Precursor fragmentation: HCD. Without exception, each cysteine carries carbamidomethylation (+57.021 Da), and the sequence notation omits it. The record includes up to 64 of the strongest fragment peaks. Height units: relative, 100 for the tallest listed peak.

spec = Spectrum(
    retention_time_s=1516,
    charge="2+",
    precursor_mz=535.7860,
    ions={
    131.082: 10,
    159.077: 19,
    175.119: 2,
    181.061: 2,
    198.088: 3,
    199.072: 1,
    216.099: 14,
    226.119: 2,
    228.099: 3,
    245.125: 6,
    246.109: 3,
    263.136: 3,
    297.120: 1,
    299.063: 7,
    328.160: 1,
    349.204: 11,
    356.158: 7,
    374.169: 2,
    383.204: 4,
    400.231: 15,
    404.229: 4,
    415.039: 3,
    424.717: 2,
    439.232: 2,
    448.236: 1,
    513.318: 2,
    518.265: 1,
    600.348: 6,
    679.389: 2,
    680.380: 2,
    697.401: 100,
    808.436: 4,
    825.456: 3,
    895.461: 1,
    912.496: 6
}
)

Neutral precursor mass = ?
1069.557 Da, from (m/z − 1.00728) × 2.

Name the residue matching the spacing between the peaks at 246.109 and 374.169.
Subtraction gives 128.060, which matches the residue mass of glutamine (Q) (128.059).

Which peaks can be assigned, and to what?
y6+	697.401
b2+	159.077
y3+	400.231
SQ internal	216.099
y6++	349.204
a2+	131.082
b4-H2O+	356.158
y5+	600.348
y8+	912.496
y7-H2O++	404.229
y3-NH3+	383.204
y7-NH3+	808.436
SQ-H2O internal	198.088
b3+	246.109
y7+	825.456
b3-H2O+	228.099
y6-NH3+	680.380
y1+	175.119
y4+	513.318
b4+	374.169
y6-H2O+	679.389
QP internal	226.119
y8-NH3+	895.461
y8-NH3++	448.236

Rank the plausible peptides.
SASQPSLPQR [99%]